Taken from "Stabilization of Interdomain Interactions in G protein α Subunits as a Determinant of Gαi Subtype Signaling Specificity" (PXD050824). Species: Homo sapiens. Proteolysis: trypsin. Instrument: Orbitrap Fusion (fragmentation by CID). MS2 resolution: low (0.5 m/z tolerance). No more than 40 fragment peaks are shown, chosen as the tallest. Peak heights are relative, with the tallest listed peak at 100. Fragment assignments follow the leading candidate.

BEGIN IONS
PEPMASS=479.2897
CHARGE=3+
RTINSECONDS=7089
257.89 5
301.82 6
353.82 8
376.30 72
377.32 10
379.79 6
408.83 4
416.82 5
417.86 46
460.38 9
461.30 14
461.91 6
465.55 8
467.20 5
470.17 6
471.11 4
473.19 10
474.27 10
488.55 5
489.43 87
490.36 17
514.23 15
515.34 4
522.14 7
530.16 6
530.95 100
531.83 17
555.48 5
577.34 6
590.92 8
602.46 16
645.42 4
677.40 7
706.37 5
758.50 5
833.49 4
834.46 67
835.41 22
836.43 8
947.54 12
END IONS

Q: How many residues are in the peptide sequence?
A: Number of residues: 8.

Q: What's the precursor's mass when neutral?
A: Neutral mass = 3 × (m/z − 1.00728) = 1434.847 Da.

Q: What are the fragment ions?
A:
376.30,y1 +K[+229.1629]
489.43,y2 +L
602.46,y3 +L
301.82,y3^2
577.34,b3 +[+229.1629]-FAE
706.37,b4 +E
353.82,b4^2
834.46,b5 +Q
417.86,b5^2
947.54,b6 +L
530.95,b7^2 +L
408.83,b5-H2O^2
465.55,b6-H2O^2
490.36,y2 isotope
835.41,b5 isotope

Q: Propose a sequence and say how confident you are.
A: [+229.1629]-FAEEQLLK[+229.1629]
ID confidence: 99%

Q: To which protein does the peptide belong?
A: G patch domain-containing protein 4 (GPATCH4, Q5T3I0), residues 14 to 21.

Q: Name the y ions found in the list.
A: y1, y2 and y3.

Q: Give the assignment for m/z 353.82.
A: m/z 353.82, ion b4^2, the first 4 residues (FAEE), charge 2+.

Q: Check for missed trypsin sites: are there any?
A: The peptide contains none.